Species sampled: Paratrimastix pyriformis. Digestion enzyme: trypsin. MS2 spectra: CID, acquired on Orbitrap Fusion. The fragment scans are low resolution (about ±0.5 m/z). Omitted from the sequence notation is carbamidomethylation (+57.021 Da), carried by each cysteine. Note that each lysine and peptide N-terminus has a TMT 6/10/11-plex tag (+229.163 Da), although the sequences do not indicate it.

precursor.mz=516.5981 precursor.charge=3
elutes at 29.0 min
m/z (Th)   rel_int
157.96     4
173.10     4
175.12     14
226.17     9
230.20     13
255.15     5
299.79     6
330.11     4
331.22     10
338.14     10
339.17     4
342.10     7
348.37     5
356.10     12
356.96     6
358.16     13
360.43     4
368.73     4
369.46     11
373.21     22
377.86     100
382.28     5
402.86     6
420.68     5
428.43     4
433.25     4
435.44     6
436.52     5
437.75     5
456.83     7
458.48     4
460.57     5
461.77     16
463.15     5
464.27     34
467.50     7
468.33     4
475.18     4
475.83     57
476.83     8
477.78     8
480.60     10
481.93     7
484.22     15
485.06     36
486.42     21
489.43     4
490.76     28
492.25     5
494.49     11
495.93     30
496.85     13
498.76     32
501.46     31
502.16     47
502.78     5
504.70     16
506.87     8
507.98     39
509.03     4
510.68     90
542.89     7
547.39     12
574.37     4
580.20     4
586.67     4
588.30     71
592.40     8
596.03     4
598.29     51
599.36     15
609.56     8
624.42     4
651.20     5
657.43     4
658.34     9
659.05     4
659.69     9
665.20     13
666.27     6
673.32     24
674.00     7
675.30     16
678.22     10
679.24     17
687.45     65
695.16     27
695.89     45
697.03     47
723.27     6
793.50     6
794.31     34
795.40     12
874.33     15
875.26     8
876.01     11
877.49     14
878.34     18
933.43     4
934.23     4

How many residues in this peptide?
It contains 11 residues.

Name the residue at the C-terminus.
It is arginine (R).

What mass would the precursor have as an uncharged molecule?
Subtract 1.00728 from the m/z and multiply the result by 3: 1546.772 Da.

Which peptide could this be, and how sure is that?
TCTSDRPQPTR
Assignment confidence: 99%

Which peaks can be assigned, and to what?
175.12 [y(1)]; 299.79 [y(5)++]; 331.22 [b(1)]; 373.21 [y(3)]; 377.86 [y(6)++]; 475.83 [b(6)++]; 484.22 [y(4)-NH3]; 510.68 [precursor-H2O+++]; 588.30 [b(8)++]; 592.40 [b(3)]; 598.29 [y(5)]; 599.36 [y(5) isotope]; 679.24 [b(4)]; 687.45 [b(10)++]; 794.31 [b(5)]; 795.40 [b(5) isotope]